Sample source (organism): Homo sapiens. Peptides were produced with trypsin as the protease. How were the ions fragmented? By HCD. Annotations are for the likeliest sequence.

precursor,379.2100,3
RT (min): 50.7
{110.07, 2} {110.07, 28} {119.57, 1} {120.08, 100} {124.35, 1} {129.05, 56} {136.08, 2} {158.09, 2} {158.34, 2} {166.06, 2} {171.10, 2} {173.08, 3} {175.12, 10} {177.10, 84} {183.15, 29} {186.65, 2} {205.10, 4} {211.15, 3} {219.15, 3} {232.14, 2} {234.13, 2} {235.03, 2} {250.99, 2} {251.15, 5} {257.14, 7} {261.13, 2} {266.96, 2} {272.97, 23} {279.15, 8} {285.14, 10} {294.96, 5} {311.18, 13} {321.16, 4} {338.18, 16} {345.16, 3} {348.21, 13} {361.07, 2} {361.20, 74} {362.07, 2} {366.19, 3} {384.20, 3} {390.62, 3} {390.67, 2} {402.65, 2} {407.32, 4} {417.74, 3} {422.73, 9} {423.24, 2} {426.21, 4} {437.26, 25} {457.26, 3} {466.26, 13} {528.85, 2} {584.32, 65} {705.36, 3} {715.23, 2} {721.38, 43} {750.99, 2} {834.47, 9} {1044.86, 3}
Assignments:
* 175.12 = y1 +R
* 338.18 = y2 +Y
* 437.26 = y3 +V
* 584.32 = y4 +F
* 721.38 = y5 +H
* 361.20 = y5²⁺
* 834.47 = y6 +I
* 417.74 = y6²⁺
* 466.26 = y7²⁺ +P
* 311.18 = y7³⁺
* 205.10 = b2 +GF
* 158.09 = y1-NH3
* 321.16 = y2-NH3
* 177.10 = a2
* 183.15 = int(PI-CO)
* 211.15 = int(PI)
* 251.15 = int(IH)
* 257.14 = int(HF-CO)
* 285.14 = int(HF)
* 348.21 = int(PIH)
* 384.20 = int(HFV)
* 110.07 = imm. H
* 120.08 = imm. F
* 136.08 = imm. Y
First choice: GFPIHFVYR - 99%
Theoretical neutral mass: 1134.5974 Da; Mass error: +9.4 ppm; Matched intensity: 77%; From protein: Centrosomal protein of 76 kDa (CEP76, Q8TAP6); Measured neutral mass: 1134.608 Da; Residues whose order the peaks leave open: G1-F2